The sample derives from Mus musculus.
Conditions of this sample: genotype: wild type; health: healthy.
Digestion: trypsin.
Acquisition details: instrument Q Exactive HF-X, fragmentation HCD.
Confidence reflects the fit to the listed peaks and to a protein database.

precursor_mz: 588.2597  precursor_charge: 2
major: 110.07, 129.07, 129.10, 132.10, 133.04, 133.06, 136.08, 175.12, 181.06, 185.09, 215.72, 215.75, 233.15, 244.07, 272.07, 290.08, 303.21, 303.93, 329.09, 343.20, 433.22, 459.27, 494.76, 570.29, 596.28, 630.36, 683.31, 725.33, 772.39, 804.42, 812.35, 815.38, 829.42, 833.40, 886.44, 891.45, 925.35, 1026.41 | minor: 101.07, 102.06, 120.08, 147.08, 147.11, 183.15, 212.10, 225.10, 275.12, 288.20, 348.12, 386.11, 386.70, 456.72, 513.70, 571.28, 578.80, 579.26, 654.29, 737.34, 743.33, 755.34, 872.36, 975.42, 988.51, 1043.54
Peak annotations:
- 102.06: a1
- 132.10: y1
- 133.04: Imm-C(cam)
- 212.10: GGP internal
- 233.15: y2
- 272.07: b2-H2O
- 290.08: b2
- 329.09: b3-H2O
- 386.11: b4-H2O
- 386.70: y7^2
- 513.70: b10-H2O^2
- 772.39: y7
- 829.42: y8
- 886.44: y9
- 925.35: b9-H2O
- 1026.41: b10-H2O
Proposed sequence: EC(+57.02)GGPNRGDTL [0.99]
PTMs: carbamidomethylation on C2 | Molecular formula: C45H74N16O19S | Calculated monoisotopic mass: 1174.5037 Da | Precursor error: +1.0 ppm | Cleavages seen: 5 of 10 | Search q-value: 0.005 | Species: Mus musculus | Specificity: one end was not made by the enzyme | Order not shown by the fragments: E1-C2, P5-D9